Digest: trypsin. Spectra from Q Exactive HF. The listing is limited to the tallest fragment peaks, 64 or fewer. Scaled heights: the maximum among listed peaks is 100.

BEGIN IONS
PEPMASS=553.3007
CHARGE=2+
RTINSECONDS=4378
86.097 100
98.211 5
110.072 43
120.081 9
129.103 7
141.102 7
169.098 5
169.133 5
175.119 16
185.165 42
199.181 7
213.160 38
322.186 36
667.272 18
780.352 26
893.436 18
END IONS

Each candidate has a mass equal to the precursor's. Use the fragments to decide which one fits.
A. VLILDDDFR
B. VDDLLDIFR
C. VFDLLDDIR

Which one? A, VLILDDDFR. Matched b and y ions by option: 6 for A, 2 for B and 1 for C.

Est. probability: 99%
Assigned peaks: imm L/I (86.10), a2 (185.17), b2 (213.16), y2 (322.19), y6 (780.35), y7 (893.44), y5 (667.27), y1 (175.12), imm F (120.08)